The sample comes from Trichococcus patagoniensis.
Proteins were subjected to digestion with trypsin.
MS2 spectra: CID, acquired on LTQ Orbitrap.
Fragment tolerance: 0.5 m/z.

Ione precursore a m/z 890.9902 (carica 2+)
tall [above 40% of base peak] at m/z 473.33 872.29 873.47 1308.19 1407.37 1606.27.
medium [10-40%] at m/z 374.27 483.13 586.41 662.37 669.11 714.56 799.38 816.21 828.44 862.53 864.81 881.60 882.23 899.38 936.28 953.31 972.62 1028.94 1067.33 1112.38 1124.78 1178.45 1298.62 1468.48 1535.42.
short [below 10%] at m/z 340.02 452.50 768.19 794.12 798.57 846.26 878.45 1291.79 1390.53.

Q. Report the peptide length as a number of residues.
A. 17 residues in total.

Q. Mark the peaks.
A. b14 (1407.37); y4 (473.33); y12 (1298.62); b15 (1535.42); y8 (899.38); y3 (374.27); y7 (828.44); b7 (669.11); b10 (953.31); y14 (1468.48); y10 (1112.38); b12-NH3 (1178.45); b10-NH3 (936.28); b11 (1067.33); y5 (586.41); b5 (483.13); parent-H2O²⁺ (881.60); y16-H2O²⁺ (846.26); b14-NH3 (1390.53)

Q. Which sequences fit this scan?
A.
* AIQGLGENVANQIVQAR (confidence 99%)